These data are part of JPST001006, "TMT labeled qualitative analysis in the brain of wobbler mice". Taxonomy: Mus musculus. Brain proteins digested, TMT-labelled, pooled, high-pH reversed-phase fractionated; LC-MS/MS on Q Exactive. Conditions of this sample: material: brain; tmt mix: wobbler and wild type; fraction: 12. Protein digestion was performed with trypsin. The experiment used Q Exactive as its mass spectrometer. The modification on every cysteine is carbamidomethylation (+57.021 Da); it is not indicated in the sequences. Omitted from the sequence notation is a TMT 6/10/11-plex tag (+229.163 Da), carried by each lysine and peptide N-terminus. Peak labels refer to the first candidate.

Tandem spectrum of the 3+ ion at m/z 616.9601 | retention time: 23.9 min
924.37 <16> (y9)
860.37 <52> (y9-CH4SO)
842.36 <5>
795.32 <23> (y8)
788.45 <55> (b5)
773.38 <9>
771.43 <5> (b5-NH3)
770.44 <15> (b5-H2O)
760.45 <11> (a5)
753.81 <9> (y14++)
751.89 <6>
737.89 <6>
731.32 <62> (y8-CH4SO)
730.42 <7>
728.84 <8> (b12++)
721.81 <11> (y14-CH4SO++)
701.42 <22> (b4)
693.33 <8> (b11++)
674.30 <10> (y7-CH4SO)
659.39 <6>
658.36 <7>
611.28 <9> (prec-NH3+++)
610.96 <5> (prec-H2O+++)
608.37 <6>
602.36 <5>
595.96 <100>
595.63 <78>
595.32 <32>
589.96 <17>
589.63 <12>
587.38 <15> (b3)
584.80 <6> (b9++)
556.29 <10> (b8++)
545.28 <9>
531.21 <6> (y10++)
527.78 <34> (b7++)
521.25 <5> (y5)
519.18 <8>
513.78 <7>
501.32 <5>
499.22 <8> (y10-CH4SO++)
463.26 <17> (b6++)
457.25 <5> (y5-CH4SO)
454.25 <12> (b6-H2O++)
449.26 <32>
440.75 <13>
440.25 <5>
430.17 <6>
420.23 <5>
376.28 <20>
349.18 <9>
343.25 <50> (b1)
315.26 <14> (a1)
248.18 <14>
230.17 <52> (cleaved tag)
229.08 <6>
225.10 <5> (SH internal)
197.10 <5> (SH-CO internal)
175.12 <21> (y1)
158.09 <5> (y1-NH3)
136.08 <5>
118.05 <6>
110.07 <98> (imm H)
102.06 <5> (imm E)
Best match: IPFNSHEGGCGAAM(+15.99)R - 99%
PTMs: oxidation on M14
Elemental formula: C74[13C]4H122N23[15N]O24S2
Precursor error: -1.4 ppm
Share of listed intensity explained: 61%
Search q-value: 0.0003
Observed mass: 1847.858 Da
Order taken from the database: P2-F3, A13-M14